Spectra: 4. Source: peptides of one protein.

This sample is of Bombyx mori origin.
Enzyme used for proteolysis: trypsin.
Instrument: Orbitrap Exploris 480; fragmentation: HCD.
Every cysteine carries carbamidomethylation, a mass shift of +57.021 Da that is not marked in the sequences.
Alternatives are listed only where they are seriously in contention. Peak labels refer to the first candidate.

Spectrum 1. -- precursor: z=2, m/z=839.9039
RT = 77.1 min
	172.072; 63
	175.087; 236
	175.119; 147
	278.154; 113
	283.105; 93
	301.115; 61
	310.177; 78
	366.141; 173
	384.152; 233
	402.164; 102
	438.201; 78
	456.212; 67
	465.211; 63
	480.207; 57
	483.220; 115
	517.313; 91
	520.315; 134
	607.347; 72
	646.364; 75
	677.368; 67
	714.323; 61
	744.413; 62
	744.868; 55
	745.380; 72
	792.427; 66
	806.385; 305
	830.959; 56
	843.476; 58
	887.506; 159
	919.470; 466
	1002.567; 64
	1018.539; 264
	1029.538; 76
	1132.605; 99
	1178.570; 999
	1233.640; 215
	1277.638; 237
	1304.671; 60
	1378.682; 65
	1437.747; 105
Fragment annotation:
* 172.072 = GN internal
* 175.119 = y1
* 283.105 = b3-H2O
* 301.115 = b3
* 384.152 = b4-H2O
* 402.164 = b4
* 483.220 = b5-H2O
* 517.313 = y5
* 806.385 = y7
* 919.470 = y8
* 1018.539 = y9
* 1178.570 = y10
* 1277.638 = y11
* 1378.682 = y12
Possible sequences:
* EGNTVCVLCESAALR, 0.90

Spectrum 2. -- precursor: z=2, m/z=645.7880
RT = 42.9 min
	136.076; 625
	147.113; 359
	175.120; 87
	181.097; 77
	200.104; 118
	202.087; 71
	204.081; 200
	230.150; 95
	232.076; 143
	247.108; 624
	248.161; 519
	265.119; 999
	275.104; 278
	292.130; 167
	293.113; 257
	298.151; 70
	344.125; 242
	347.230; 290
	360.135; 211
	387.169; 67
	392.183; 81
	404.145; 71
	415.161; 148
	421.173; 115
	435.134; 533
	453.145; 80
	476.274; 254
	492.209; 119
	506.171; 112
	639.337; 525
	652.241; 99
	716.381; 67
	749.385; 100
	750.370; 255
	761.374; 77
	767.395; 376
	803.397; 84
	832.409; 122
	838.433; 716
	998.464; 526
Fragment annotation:
* 136.076 = Y immonium
* 147.113 = y1
* 200.104 = AQ internal
* 204.081 = CA-CO internal
* 230.150 = y2-H2O
* 232.076 = CA internal
* 248.161 = y2
* 265.119 = a2
* 275.104 = b2-H2O
* 292.130 = QY internal
* 293.113 = b2
* 347.230 = y3
* 360.135 = CAQ internal
* 392.183 = YEV internal
* 421.173 = QYE internal
* 435.134 = b3-H2O
* 453.145 = b3
* 476.274 = y4
* 492.209 = AQYE internal
* 506.171 = b4-H2O
* 639.337 = y5
* 652.241 = b5
* 749.385 = y6-H2O
* 750.370 = y6-NH3
* 767.395 = y6
* 838.433 = y7
* 998.464 = y8
Possible sequences:
* EYCAQYEVTK, 0.99

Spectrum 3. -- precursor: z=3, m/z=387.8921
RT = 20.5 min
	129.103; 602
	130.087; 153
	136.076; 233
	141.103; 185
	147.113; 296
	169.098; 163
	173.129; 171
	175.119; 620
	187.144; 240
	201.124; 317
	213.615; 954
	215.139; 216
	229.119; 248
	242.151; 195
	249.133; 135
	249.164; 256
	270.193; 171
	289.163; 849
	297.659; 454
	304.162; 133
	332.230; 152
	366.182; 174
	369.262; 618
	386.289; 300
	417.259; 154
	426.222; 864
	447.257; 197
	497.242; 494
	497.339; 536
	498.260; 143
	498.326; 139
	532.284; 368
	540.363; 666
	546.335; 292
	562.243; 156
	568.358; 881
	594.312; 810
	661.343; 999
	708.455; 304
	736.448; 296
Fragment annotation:
* 141.103 = AP-CO internal
* 169.098 = AP internal
* 175.119 = y1
* 213.615 = y4++
* 249.133 = y5++
* 249.164 = b4++
* 270.193 = b2
* 289.163 = y3
* 297.659 = y6++
* 369.262 = b3
* 426.222 = y4
* 540.363 = a5
* 568.358 = b5
* 594.312 = y6
* 708.455 = a7
* 736.448 = b7
Possible sequences:
* RIVQAPAHGGR, 0.99

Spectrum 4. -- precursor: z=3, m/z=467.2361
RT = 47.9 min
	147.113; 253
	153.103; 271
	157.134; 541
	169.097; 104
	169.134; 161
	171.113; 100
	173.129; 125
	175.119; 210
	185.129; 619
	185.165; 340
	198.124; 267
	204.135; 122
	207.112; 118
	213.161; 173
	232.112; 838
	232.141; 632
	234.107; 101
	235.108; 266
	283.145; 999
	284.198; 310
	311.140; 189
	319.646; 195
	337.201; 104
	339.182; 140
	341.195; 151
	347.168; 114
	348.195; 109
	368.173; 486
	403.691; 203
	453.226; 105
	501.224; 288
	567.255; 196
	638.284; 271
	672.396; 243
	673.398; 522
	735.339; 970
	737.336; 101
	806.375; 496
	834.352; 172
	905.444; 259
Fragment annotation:
* 147.113 = y1
* 157.134 = AL-CO internal
* 169.097 = AP internal
* 171.113 = VA internal
* 185.129 = AL internal
* 185.165 = LV-CO internal
* 204.135 = y2
* 207.112 = YA-CO internal
* 213.161 = LV internal
* 235.108 = YA internal
* 283.145 = a2
* 284.198 = ALV internal
* 311.140 = b2
* 319.646 = y5++
* 341.195 = y3
* 348.195 = YAL internal
* 368.173 = y6++
* 403.691 = y7++
* 453.226 = y8++
* 501.224 = y4
* 638.284 = y5
* 735.339 = y6
* 806.375 = y7
* 905.444 = y8
Possible sequences:
* FYALVAPHCHGK, 0.99

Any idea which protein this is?
SMB domain-containing protein (A0A8R1WLT0).

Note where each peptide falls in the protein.
RIVQAPAHGGR (105-115), EYCAQYEVTK (183-192), EGNTVCVLCESAALR (208-222), FYALVAPHCHGK (241-252).

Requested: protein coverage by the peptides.
48 of 275 residues; coverage 17%.